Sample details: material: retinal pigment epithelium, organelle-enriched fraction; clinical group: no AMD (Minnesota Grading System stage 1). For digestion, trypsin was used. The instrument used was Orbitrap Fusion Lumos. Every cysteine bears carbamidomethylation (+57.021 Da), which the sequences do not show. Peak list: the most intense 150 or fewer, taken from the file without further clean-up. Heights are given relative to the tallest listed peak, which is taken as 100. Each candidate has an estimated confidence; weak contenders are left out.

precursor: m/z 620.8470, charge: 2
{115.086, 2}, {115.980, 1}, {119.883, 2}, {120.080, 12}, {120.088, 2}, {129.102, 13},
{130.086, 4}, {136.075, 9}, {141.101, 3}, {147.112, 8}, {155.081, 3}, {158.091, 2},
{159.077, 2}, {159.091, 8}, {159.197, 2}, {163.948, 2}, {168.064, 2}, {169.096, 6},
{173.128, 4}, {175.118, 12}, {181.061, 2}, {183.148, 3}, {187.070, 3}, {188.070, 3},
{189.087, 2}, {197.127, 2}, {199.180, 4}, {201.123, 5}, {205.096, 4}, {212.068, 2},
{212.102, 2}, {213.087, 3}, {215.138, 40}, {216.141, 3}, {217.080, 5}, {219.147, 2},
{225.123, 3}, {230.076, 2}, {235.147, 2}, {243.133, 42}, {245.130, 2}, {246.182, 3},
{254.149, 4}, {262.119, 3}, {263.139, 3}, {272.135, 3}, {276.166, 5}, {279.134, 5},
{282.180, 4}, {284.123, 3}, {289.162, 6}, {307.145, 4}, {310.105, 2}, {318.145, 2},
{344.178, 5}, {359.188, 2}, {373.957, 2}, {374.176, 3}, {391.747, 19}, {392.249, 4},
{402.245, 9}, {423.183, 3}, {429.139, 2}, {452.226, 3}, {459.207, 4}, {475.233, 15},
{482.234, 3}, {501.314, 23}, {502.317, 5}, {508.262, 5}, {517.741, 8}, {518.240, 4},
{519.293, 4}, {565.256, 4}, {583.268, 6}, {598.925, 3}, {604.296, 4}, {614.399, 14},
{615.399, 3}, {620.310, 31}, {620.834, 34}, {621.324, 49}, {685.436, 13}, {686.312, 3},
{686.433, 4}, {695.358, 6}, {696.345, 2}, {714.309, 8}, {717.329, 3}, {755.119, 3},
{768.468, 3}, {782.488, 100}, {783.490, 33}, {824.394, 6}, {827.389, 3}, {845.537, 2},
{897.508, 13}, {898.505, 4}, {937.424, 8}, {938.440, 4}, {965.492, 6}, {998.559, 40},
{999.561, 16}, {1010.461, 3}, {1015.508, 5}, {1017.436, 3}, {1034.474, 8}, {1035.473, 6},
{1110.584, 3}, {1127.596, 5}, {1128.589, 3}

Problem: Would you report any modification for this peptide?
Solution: None to report.

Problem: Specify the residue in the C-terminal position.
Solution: That is arginine (R).

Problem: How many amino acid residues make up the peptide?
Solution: Residue count: 11.

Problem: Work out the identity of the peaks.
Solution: 141.101 internal PA-28; 158.091 y1-17; 169.096 internal PA; 175.118 y1; 189.087 internal TD-28; 213.087 internal DP; 215.138 a2; 216.141 a2 iso1; 217.080 internal TD; 225.123 b2-18; 243.133 b2; 272.135 y2-17; 282.180 internal PAI; 284.123 internal DPA; 289.162 y2; 344.178 b3; 391.747 y7^2; 392.249 y7^2 iso1; 402.245 y3; 459.207 b4; 501.314 y4; 502.317 y4 iso1; 614.399 y5; 615.399 y5 iso1; 685.436 y6; 686.433 y6 iso1; 782.488 y7; 783.490 y7 iso1; 897.508 y8; 898.505 y8 iso1; 998.559 y9; 999.561 y9 iso1; 1110.584 y10-17; 1127.596 y10

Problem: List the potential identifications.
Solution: LETDPAIVINR
Reliability: near certain, 99%

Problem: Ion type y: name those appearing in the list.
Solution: y1, y2, y3, y4, y5, y6, y7, y8, y9 and y10.

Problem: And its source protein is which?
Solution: Phosphopantothenate--cysteine ligase (PPCS, Q9HAB8), residues 232 to 242.